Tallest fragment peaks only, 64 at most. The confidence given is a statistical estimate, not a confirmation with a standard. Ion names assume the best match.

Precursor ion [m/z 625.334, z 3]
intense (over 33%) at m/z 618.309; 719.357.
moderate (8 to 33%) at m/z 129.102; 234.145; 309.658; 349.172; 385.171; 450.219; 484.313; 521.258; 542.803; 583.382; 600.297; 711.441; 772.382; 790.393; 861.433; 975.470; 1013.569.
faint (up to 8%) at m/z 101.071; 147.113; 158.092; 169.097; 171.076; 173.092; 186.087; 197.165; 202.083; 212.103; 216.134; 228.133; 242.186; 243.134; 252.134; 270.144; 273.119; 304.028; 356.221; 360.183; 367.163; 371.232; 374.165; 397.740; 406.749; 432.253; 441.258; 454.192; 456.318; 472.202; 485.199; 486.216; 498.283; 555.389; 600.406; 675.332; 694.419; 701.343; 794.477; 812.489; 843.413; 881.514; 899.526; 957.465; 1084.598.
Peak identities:
y1+ +K: 147.113
y2+ +S: 234.145
y3+ +D: 349.172
y4+ +T: 450.219
y5+ +A: 521.258
y6+ +P: 618.309
y6++: 309.658
y7+ +T: 719.357
y7++: 360.183
y8+ +A: 790.393
y9+ +A: 861.433
y10+ +N: 975.470
b2+ +KL: 242.186
b3+ +E: 371.232
b4+ +I: 484.313
b5+ +V: 583.382
b6+ +Q: 711.441
b6++: 356.221
b7+ +T: 812.489
b7++: 406.749
b8+ +S: 899.526
b9+ +N: 1013.569
b10+ +A: 1084.598
b10++: 542.803
y1-H2O+: 129.102
y2-H2O+: 216.134
y6-H2O+: 600.297
y7-H2O+: 701.343
y8-H2O+: 772.382
y9-H2O+: 843.413
y10-H2O+: 957.465
b6-NH3+: 694.419
b7-H2O+: 794.477
b7-H2O++: 397.740
b8-H2O+: 881.514
b8-H2O++: 441.258
b9-H2O++: 498.283
a4+: 456.318
a5+: 555.389
NA-CO internal: 158.092
PA internal: 169.097
AT internal: 173.092
NA internal: 186.087
SN internal: 202.083
VQ internal: 228.133
LE internal: 243.134
ATP-H2O internal: 252.134
ATP internal: 270.144
SNA internal: 273.119
TSNA internal: 374.165
PATD internal: 385.171
PATDS internal: 472.202
imm Q: 101.071
Candidate sequences:
* KLEIVQTSNAATPATDSK [0.99]
Modifications: none
Chemical formula: C79H136N22O30
Share of listed intensity explained: 93%
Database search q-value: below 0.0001
Neutral mass: 1872.980 Da
Order taken from the database: K1-L2

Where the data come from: The sample was sourced from Helicobacter cinaedi CCUG 18818 = ATCC BAA-847. Recorded for this sample: strain: ATCC BAA-847. The digestion used trypsin. Instrument of acquisition: Q Exactive HF.